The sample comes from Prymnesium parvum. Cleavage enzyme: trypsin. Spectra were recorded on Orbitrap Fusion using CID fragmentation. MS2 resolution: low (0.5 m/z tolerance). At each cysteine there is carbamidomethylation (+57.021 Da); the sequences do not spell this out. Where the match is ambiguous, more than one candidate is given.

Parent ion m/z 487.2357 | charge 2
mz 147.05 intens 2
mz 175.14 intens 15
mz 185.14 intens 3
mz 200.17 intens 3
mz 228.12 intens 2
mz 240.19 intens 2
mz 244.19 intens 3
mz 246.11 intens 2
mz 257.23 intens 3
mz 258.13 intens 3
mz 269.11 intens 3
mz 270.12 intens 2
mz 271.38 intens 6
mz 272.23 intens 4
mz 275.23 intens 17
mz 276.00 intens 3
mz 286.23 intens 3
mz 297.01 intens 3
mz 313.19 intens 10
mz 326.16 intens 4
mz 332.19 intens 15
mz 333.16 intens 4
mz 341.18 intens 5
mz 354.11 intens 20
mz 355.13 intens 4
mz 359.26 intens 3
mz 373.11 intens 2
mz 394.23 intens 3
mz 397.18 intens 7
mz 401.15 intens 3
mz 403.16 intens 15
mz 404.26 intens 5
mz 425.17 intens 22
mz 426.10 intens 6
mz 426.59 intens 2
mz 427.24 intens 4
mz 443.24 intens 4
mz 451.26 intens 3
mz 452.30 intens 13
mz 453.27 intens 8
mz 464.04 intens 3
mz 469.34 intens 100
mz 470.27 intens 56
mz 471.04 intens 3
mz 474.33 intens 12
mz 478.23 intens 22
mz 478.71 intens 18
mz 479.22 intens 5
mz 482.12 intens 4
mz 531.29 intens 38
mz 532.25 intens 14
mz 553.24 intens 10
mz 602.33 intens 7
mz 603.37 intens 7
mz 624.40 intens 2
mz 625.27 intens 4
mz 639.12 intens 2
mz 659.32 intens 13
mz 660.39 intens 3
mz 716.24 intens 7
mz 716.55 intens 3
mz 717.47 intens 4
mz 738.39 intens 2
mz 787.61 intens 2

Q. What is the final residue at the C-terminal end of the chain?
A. Lysine, symbol K.

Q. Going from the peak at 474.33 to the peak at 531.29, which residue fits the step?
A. That is a gap of 56.96, so it matches glycine (G) (residue mass 57.02).

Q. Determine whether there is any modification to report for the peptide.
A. Negative.

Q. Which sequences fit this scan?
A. EGAGGAGAAGGAK (prob. 99%)

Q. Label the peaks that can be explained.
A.
147.05 → y1
275.23 → y3
332.19 → y4
403.16 → y5
474.33 → y6
531.29 → y7
602.33 → y8
659.32 → y9
443.24 → b6
200.17 → y2-H2O
240.19 → b3-H2O
354.11 → b5-H2O
425.17 → b6-H2O
482.12 → b7-H2O
553.24 → b8-H2O
738.39 → b11-H2O
478.23 → precursor-H2O^2
404.26 → y5 iso1
426.10 → b6-H2O iso1
532.25 → y7 iso1
660.39 → y9 iso1

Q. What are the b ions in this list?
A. b6.

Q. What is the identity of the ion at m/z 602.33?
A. That peak, m/z 602.33, is y8: the last 8 residues (AGAAGGAK), charge 1+.